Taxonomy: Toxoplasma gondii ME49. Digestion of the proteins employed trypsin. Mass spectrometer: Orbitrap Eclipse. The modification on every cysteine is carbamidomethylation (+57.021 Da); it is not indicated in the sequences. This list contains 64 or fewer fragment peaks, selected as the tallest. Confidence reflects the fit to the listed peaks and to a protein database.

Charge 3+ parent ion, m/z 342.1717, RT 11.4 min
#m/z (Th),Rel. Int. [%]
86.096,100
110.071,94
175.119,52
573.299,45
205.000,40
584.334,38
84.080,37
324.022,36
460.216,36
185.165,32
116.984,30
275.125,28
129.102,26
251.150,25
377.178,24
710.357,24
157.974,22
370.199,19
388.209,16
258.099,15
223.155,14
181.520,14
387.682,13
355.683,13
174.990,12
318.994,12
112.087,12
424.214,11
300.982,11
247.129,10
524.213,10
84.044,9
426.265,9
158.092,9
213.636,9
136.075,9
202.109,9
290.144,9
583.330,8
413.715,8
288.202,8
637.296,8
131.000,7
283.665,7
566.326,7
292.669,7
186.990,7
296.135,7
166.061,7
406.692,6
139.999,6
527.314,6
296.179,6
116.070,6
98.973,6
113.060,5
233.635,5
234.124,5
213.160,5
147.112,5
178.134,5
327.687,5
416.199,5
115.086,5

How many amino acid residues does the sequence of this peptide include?
The peptide has 8 residues.

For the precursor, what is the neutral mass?
It is 1023.493 Da, since (m/z − 1.00728) × 3 gives that value.

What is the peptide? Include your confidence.
LHHLM(ox)SDR
Confidence in the match: firm, 99%

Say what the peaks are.
86.096 [imm(L/I)] | 110.071 [imm(H)] | 175.119 [y1] | 573.299 [y5-CH4SO] | 584.334 [b5-CH4SO] | 460.216 [y4-CH4SO] | 251.150 [b2] | 377.178 [y3] | 710.357 [y6-CH4SO] | 370.199 [b3-H2O] | 388.209 [b3] | 223.155 [a2] | 387.682 [y6 2+] | 355.683 [y6-CH4SO 2+] | 112.087 [imm(R-NH3)] | 524.213 [y4] | 158.092 [y1-NH3] | 290.144 [y2] | 637.296 [y5]